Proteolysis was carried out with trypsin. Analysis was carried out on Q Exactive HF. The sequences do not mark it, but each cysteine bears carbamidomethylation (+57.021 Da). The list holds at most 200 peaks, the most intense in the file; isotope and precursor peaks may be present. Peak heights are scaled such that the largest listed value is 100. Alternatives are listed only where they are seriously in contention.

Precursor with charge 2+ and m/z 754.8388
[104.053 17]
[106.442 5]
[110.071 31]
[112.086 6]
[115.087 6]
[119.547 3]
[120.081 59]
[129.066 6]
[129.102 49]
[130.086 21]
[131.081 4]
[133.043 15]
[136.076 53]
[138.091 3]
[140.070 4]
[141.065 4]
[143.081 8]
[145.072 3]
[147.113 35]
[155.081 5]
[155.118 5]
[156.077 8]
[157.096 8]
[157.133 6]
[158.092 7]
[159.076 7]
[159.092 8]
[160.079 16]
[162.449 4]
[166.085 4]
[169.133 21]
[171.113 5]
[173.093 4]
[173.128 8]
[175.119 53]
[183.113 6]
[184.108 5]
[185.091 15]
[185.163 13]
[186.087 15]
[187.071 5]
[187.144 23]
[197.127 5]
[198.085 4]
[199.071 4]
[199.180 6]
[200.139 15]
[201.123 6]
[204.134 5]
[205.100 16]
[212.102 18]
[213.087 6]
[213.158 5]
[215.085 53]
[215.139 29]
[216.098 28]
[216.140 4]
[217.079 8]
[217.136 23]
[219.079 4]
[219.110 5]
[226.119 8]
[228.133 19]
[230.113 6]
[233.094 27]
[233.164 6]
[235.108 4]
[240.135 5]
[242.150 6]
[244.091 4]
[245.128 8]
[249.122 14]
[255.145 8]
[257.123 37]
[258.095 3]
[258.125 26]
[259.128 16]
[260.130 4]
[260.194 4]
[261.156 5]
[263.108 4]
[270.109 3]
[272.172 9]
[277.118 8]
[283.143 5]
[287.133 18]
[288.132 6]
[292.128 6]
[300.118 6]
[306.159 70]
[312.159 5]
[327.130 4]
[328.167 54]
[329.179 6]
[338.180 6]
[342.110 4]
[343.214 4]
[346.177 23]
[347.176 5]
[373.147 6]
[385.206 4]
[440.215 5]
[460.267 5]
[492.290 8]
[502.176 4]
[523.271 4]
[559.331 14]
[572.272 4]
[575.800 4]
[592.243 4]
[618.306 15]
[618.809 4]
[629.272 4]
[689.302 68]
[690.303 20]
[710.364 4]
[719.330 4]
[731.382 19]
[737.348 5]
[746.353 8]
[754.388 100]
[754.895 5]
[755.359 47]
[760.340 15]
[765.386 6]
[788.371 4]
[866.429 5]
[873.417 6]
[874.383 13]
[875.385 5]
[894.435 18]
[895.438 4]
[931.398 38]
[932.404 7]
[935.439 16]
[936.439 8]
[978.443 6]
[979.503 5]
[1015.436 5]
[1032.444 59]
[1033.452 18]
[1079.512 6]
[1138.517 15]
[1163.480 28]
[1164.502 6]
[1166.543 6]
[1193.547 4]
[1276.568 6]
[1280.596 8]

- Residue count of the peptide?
  It contains 14 residues.

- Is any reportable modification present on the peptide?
  Negative.

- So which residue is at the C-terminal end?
  That is arginine (R).

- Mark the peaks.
  y1 175.12 | y2 306.16 | y5 592.24 | y6 689.30 | y7 760.34 | y8 874.38 | y9 931.40 | y10 1032.44 | y11 1163.48 | y12 1276.57 | b2 233.09 | b3 346.18 | y1-NH3 158.09 | y10-NH3 1015.44 | b2-H2O 215.09 | b3-H2O 328.17 | a2 205.10 | int(APG) 226.12 | immonium M 104.05 | immonium R-NH3 112.09 | y6+i 690.30 | y8+i 875.39 | y9+i 932.40 | y10+i 1033.45

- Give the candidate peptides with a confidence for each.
  1) MTLMTGNAPGNDMR, very strong

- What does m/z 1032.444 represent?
  Peak at m/z 1032.444, assigned y10: the last 10 residues (TGNAPGNDMR), charge 1+.

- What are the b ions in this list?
  b2 and b3.

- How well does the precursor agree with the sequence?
  Calculation gives m/z 754.8364, hence an error of +3.2 ppm.

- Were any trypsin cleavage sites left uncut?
  No missed sites.